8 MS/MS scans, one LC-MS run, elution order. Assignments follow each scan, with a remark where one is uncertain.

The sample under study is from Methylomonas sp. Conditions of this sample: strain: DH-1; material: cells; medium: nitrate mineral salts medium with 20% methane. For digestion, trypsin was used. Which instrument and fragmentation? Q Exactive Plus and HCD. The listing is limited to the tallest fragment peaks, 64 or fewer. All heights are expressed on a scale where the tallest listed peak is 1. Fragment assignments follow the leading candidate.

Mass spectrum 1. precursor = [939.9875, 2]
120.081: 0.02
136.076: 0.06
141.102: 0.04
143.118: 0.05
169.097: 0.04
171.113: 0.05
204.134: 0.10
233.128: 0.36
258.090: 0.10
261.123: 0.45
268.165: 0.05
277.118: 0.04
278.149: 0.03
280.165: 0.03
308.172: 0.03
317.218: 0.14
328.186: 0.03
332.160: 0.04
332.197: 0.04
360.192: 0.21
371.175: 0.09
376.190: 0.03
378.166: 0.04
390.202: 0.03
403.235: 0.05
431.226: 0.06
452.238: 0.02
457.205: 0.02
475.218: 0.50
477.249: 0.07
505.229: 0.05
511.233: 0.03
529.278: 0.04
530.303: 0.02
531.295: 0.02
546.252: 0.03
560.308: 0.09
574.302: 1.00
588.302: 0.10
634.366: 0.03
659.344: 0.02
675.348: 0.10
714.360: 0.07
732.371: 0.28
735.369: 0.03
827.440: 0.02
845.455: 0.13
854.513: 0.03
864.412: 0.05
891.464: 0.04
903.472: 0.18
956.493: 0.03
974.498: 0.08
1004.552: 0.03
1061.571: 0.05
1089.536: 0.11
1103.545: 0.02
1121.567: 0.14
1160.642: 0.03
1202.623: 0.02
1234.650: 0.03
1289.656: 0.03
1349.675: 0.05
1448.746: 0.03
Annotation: no ion series assigned
Peptide call: no confident match

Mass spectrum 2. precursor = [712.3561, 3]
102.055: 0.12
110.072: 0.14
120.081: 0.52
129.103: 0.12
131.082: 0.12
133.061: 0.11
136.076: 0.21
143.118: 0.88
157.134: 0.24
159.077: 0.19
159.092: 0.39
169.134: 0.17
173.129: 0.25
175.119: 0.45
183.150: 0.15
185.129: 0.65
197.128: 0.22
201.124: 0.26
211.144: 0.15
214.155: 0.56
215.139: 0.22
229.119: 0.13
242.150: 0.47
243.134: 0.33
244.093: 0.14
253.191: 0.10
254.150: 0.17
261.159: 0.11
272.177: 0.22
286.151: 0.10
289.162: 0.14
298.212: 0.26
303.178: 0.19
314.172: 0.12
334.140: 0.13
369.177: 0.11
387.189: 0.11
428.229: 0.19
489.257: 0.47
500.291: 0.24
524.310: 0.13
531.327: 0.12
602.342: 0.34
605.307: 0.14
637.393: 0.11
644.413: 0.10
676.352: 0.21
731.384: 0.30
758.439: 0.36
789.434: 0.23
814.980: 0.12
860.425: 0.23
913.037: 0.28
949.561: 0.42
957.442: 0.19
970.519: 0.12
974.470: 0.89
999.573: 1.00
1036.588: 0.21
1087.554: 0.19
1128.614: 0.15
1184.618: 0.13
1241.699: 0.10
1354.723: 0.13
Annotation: immonium E = 102.055; immonium F = 120.081; a2 = 131.082; b2 = 159.077; immonium W = 159.092; y1 = 175.119; b3-H2O = 254.150; y2-NH3 = 286.151; y2 = 303.178; internal DAF = 334.140; b4-H2O = 369.177; b4 = 387.189; internal IWQ = 428.229; y3 = 489.257; y4 = 602.342; y5 = 731.384; y6 = 860.425; y7-NH3 = 957.442; y7 = 974.470; y8 = 1087.554
Peptide call: ASLDAFLNNTINEEIWQR picked at isotope +1 (0.95)
Theoretical neutral mass: 2133.0491 Da | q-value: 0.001

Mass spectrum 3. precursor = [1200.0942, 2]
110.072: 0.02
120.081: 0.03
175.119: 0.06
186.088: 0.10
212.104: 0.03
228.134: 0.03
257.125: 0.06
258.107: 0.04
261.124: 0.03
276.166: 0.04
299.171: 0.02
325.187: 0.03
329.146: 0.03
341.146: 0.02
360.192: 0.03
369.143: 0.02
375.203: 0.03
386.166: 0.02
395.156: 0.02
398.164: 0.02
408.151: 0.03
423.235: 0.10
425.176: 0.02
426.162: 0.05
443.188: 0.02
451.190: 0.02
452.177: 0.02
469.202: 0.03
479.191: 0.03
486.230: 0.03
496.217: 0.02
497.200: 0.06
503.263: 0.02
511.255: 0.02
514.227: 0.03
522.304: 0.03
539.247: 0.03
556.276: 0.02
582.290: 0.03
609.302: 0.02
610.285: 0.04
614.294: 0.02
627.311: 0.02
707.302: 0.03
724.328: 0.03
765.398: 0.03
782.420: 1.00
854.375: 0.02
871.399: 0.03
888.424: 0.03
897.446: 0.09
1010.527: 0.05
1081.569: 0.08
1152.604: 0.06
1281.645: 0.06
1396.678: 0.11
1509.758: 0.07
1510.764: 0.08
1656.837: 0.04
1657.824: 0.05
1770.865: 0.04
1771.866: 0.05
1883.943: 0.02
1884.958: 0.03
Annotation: immonium F = 120.081; y1 = 175.119; b2 = 186.088; internal LN = 228.134; b3 = 257.125; internal AEG = 258.107; internal PY = 261.124; y2 = 276.166; internal ALN = 299.171; internal AEGA = 329.146; internal PYV = 360.192; b4-NH3 = 369.143; internal LNF = 375.203; b4 = 386.166; y3 = 423.235; b5-H2O = 425.176; b5-NH3 = 426.162; b5 = 443.188; a6 = 486.230; b6-H2O = 496.217; b6-NH3 = 497.200; internal YVFT = 511.255; b6 = 514.227; y4 = 522.304; b7-H2O = 609.302; b7-NH3 = 610.285; b7 = 627.311; b8-NH3 = 724.328; y6-NH3 = 765.398; y6 = 782.420; b9-NH3 = 871.399; b9 = 888.424; y7 = 897.446; y8 = 1010.527; y9 = 1081.569; y10 = 1152.604; y11 = 1281.645; y12 = 1396.678; y13 = 1509.758; y13 M+1 = 1510.764; y14 = 1656.837; y15 = 1770.865; y15 M+1 = 1771.866; y16 = 1883.943; y16 M+1 = 1884.958
Peptide call: ANAEGALNFIDEAALDPYVFTR picked at isotope +2 (0.98)
Theoretical neutral mass: 2396.1648 Da | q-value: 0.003

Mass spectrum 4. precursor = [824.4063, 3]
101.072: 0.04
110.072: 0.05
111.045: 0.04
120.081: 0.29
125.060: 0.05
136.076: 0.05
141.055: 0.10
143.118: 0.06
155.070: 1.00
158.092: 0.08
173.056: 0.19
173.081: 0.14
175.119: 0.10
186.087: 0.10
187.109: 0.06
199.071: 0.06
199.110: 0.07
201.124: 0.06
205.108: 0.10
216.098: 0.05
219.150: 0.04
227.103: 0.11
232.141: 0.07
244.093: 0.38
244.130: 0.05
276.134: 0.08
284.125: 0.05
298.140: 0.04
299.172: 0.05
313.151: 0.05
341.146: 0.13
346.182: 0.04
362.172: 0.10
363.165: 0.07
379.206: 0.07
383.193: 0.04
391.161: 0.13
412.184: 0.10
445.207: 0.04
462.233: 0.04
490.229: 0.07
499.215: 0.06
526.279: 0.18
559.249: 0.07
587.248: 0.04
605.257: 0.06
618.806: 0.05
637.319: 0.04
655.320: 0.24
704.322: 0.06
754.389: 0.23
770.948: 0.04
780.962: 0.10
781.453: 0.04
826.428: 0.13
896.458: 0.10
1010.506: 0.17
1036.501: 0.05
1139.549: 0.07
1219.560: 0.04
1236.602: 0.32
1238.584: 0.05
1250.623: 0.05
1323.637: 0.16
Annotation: immonium F = 120.081; y1-NH3 = 158.092; b2 = 173.056; y1 = 175.119; internal NA = 186.087; internal VS = 187.109; internal PE-CO = 199.110; internal SI = 201.124; a3 = 216.098; internal PE = 227.103; y2 = 232.141; b3 = 244.093; internal SVG = 244.130; internal GAF = 276.134; internal PEN = 341.146; internal FVD = 362.172; a4 = 363.165; y3 = 379.206; b4 = 391.161; internal PENA = 412.184; a5 = 462.233; b5 = 490.229; y4 = 526.279; b6-H2O = 587.248; b6 = 605.257; y11^2 = 618.806; y5 = 655.320; b7 = 704.322; y6 = 754.389; y8 = 896.458; y9 = 1010.506; y10 = 1139.549; y11 = 1236.602; y12 = 1323.637
Peptide call: DGAFVDVSVGSISPENAAVEFFGR picked at isotope +1 (0.90)
Theoretical neutral mass: 2469.1812 Da | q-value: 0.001

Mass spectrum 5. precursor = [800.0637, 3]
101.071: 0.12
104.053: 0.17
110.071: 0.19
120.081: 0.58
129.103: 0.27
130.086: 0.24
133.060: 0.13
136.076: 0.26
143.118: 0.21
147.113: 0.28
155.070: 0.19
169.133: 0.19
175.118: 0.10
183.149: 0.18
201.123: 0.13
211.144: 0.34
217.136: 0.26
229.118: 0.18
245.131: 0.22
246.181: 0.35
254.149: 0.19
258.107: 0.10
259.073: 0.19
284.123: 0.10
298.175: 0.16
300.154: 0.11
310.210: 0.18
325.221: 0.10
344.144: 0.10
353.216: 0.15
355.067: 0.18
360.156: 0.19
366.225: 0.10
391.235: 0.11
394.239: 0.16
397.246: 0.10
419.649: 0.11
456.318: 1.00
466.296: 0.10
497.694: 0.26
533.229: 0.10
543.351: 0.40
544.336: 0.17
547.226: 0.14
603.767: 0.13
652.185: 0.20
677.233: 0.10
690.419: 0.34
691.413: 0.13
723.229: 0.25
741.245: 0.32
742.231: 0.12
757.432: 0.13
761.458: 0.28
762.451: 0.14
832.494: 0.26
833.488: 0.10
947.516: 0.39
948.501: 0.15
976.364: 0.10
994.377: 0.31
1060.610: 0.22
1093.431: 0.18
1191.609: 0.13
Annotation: immonium M = 104.053; immonium F = 120.081; y1-H2O = 129.103; y1-NH3 = 130.086; immonium Y = 136.076; y1 = 147.113; internal PI-CO = 183.149; internal LD-CO = 201.123; internal PI = 211.144; internal LM-CO = 217.136; internal LD = 229.118; internal LM = 245.131; y2 = 246.181; internal PVG = 254.149; internal DAA = 258.107; b2-H2O = 259.073; internal DAP = 284.123; internal SPI = 298.175; internal LDA = 300.154; internal PIV = 310.210; internal PVGV = 353.216; internal MLD = 360.156; internal SPIV = 397.246; y4 = 456.318; y5 = 543.351; b5-H2O = 652.185; y6 = 690.419; b6-H2O = 723.229; b6 = 741.245; y7 = 761.458; y8 = 832.494; y9 = 947.516; b9-H2O = 976.364; b9 = 994.377; y10 = 1060.610
Peptide call: EM(ox)YDDAPVGVLMLDAAFSPIVK picked at isotope +1 (0.99)
Theoretical neutral mass: 2396.1644 Da | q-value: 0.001

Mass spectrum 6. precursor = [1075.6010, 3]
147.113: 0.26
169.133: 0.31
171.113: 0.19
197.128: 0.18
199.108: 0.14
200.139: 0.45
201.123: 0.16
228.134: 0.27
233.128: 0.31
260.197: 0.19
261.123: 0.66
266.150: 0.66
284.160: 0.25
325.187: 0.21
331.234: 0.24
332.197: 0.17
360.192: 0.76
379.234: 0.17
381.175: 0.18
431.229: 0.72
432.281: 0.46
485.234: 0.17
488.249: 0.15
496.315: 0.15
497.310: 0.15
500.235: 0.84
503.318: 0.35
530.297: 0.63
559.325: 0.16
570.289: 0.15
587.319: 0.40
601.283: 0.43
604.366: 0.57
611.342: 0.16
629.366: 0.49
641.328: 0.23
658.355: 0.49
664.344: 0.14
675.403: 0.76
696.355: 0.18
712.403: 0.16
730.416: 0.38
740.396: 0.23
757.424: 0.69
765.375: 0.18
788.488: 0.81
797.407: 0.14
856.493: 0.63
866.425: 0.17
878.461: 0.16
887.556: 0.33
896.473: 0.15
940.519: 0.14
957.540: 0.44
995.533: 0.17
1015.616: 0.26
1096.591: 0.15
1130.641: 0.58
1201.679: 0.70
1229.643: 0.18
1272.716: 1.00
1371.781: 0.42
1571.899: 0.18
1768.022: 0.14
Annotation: y1 = 147.113; internal PV-CO = 169.133; internal VA = 171.113; internal PV = 197.128; internal TP = 199.108; a2 = 200.139; internal VT = 201.123; b2 = 228.134; internal PY-CO = 233.128; y2 = 260.197; internal PY = 261.123; internal PVS-H2O = 266.150; internal PVS = 284.160; b3 = 325.187; y3 = 331.234; internal PYV = 360.192; internal PYVA = 431.229; y4 = 432.281; b4 = 488.249; internal PVSLV = 496.315; internal PTSVD = 500.235; y5 = 503.318; internal PYVAV = 530.297; a5 = 559.325; b5-NH3 = 570.289; b5 = 587.319; y6 = 604.366; internal PYVAVV = 629.366; b6-NH3 = 641.328; b6 = 658.355; y7 = 675.403; b7-NH3 = 740.396; b7 = 757.424; y8 = 788.488; b8 = 856.493; y9 = 887.556; b9-NH3 = 940.519; b9 = 957.540; y10 = 1015.616; y11 = 1130.641; y12 = 1201.679; y13 = 1272.716; y14 = 1371.781; y16 = 1571.899; y18 = 1768.022
Peptide call: NLPYVAVVTPTSVDPVSLVAADQVIATATALK picked at isotope +1 (0.99)
Theoretical neutral mass: 3222.7751 Da | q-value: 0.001

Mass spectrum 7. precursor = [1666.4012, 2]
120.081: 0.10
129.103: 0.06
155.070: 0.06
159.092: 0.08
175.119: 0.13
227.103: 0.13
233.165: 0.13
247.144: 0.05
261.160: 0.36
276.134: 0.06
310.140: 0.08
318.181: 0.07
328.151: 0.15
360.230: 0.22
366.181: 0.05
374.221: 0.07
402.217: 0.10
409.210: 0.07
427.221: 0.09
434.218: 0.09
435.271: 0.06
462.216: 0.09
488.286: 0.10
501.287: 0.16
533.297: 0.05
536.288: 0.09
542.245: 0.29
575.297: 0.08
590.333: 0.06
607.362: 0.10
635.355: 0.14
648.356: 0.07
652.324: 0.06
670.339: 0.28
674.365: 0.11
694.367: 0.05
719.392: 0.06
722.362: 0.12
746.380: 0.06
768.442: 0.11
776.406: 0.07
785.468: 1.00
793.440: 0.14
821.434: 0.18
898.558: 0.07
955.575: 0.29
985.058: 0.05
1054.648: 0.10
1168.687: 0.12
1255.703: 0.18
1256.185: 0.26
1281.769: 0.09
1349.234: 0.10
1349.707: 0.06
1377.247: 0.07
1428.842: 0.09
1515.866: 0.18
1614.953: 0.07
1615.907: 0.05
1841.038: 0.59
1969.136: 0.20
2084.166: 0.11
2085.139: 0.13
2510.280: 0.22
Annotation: immonium F = 120.081; immonium W = 159.092; y1 = 175.119; internal PE = 227.103; a2 = 233.165; internal VF = 247.144; b2 = 261.160; internal FAG = 276.134; internal PET-H2O = 310.140; internal VFA = 318.181; internal PET = 328.151; b3 = 360.230; internal PETV = 427.221; y3 = 435.271; internal FAGW = 462.216; internal PETVD = 542.245; a6 = 607.362; b6 = 635.355; internal PETVDK = 670.339; y7-NH3 = 768.442; y7 = 785.468; a7 = 793.440; b7 = 821.434; y8 = 898.558; y9 = 955.575; y18^2 = 985.058; y10 = 1054.648; y11 = 1168.687; y23^2 = 1255.703; y12 = 1281.769; y25^2 = 1377.247; y13 = 1428.842; y14 = 1515.866; y15 = 1614.953; y17 = 1841.038; y18 = 1969.136; y19 = 2084.166
Peptide call: FLVFAGWPETVDKPEVSFLNVGIPGPVFIR picked at isotope +1 (0.99)
Theoretical neutral mass: 3329.7853 Da | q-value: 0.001

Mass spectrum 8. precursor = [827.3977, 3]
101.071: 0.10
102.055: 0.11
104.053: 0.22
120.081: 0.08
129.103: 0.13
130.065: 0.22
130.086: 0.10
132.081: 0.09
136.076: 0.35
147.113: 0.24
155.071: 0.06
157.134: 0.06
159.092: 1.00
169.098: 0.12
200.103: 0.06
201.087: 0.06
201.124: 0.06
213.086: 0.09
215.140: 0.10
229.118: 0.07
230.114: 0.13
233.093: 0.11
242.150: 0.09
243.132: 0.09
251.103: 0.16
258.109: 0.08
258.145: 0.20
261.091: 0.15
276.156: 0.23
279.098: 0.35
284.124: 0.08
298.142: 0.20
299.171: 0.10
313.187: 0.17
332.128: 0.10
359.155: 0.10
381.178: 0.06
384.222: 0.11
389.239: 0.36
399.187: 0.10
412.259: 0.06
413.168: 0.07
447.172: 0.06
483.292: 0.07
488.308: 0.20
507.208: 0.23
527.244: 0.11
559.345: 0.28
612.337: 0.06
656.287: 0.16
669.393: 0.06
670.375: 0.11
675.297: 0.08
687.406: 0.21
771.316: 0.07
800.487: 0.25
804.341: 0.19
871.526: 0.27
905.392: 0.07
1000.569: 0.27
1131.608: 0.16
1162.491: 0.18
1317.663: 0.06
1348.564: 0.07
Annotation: immonium Q = 101.071; immonium E = 102.055; immonium M = 104.053; y1-H2O = 129.103; y1-NH3 = 130.086; immonium Y = 136.076; y1 = 147.113; immonium W = 159.092; internal PA = 169.098; internal QA = 200.103; internal AE = 201.087; internal DI-CO = 201.124; internal DP = 213.086; internal IE-CO = 215.140; internal DI = 229.118; internal TQ = 230.114; internal LQ = 242.150; internal IE = 243.132; a2 = 251.103; internal QE = 258.109; y2-H2O = 258.145; b2-H2O = 261.091; y2 = 276.156; b2 = 279.098; internal DPA = 284.124; internal PAE = 298.142; internal QAV = 299.171; internal ALQ = 313.187; internal MEA = 332.128; internal ETQ = 359.155; internal ALQA = 384.222; y3 = 389.239; internal PAET = 399.187; internal LQAV = 412.259; internal DPAE = 413.168; internal EWM = 447.172; y4 = 488.308; b4 = 507.208; internal PAETQ = 527.244; y5 = 559.345; internal PAETQE = 656.287; y6-H2O = 669.393; y6-NH3 = 670.375; b6 = 675.297; y6 = 687.406; y7 = 800.487; b7 = 804.341; y8 = 871.526; b8 = 905.392; y9 = 1000.569; y10 = 1131.608; b10 = 1162.491; b11 = 1348.564
Peptide call: YDIDPAETQEWMEALQAVIEK picked at isotope +1 (0.99)
Theoretical neutral mass: 2478.1625 Da | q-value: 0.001